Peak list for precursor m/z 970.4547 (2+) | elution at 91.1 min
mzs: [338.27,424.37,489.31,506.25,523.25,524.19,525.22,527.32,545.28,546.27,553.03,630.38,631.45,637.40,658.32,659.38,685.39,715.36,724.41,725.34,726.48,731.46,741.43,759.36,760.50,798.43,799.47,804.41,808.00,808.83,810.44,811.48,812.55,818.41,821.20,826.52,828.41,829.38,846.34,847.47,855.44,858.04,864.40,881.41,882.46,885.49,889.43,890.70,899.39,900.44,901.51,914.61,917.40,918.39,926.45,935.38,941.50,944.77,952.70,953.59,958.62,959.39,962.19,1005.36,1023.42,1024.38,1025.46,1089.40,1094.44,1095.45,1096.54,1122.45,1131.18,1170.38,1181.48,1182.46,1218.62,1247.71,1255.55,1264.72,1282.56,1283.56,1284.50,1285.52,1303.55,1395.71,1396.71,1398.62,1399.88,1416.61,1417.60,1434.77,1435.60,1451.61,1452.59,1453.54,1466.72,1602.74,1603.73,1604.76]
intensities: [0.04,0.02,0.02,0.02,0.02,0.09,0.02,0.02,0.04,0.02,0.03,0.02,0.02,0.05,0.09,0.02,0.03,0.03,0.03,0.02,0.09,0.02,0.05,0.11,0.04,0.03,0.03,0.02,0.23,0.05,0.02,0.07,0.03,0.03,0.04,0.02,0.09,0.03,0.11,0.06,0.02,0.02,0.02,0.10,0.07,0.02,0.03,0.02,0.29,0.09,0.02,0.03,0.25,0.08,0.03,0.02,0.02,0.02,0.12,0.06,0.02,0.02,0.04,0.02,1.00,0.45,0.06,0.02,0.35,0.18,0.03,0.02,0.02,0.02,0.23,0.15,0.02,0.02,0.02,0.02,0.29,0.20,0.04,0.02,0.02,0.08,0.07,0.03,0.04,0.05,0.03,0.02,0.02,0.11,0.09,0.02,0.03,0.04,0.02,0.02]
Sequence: GLEC[Propionamide]AITSAPDSSIGEYR
Probability correct: 90%
Mods: propionamide on C4
Chemical formula: C81H130N22O31S
Theoretical neutral mass: 1938.8993 Da
Error: -2.3 ppm
Share of listed intensity explained: 71%
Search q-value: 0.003
Precursor neutral mass: 1938.895 Da
Residues the ladder does not order: G1-L2, E3-C4, G15-E16, Y17-R18
Peaks accounted for: 338.27: y2 | 524.19: y4 | 525.22: y4 M+1 | 545.28: b5 | 546.27: b5 M+1 | 637.40: y5 | 658.32: b6 | 659.38: b6 M+1 | 724.41: y6 | 741.43: b7-H2O | 759.36: b7 | 760.50: b7 M+1 | 811.48: y7 | 812.55: y7 M+1 | 818.41: a8 | 828.41: b8-H2O | 846.34: b8 | 847.47: b8 M+1 | 885.49: y16²⁺ | 889.43: a9 | 899.39: b9-H2O | 900.44: b9-H2O M+1 | 917.40: b9 | 918.39: b9 M+1 | 926.45: y8 | 1005.36: y9-H2O | 1023.42: y9 | 1024.38: y9 M+1 | 1094.44: y10 | 1095.45: y10 M+1 | 1181.48: y11 | 1182.46: y11 M+1 | 1282.56: y12 | 1283.56: y12 M+1 | 1303.55: b13 | 1395.71: y13 | 1396.71: y13 M+1 | 1398.62: b14-H2O | 1416.61: b14 | 1417.60: b14 M+1 | 1466.72: y14 | 1602.74: b16 | 1603.73: b16 M+1

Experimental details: Organism: Magallana gigas. Sample details: material: gill mitochondria; extract: phosphoprotein-enriched mitochondrial proteins. Digestion enzyme: trypsin. Fragmentation mode: CID. Fragments were measured at unit resolution, so match them within 0.5 m/z.